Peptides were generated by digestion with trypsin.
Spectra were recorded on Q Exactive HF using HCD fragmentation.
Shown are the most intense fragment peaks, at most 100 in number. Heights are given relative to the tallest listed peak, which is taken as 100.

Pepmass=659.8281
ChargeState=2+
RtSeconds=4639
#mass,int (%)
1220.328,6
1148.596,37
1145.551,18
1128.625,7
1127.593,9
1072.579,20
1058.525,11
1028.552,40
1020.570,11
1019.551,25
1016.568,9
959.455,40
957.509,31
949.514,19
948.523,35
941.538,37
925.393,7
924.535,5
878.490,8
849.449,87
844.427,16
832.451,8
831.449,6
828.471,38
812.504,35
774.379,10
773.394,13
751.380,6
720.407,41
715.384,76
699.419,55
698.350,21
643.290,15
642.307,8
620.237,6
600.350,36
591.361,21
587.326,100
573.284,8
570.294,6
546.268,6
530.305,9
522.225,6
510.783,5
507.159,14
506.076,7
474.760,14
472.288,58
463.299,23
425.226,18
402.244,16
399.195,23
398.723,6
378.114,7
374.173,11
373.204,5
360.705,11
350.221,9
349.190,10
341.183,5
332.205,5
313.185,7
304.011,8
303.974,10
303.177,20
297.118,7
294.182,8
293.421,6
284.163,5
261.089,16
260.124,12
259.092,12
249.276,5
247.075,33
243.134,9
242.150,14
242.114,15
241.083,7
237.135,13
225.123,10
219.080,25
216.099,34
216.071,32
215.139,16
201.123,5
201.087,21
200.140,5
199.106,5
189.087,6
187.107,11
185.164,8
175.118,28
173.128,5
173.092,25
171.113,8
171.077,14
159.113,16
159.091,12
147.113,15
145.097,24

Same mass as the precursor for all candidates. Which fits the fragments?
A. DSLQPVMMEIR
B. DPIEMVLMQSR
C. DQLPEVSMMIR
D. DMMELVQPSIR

Result: D, DMMELVQPSIR. Totals of matched b and y ions: 1 for A, 1 for B, 1 for C and 11 for D.

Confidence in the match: 99%
Peaks accounted for: y1 at 175.12, y4 at 472.29, y5 at 600.35, y6 at 699.42, y7 at 812.50, y8 at 941.54, y9 at 1072.58, b2 at 247.08, b3 at 378.11, b4 at 507.16, b5 at 620.24, a2 at 219.08
Probably mixed in: HVLLQEEVAELQGQVQR/3 at m/z 659.36, with b2 at 237.14, y2 at 303.18, b3 at 350.22, y3 at 402.24, y4 at 530.31, y5 at 587.33, b5 at 591.36, y6 at 715.38, b6 at 720.41, y7 at 828.47, b7 at 849.45, y8 at 957.51, b9 at 1019.55, y9 at 1028.55, b10 at 1148.60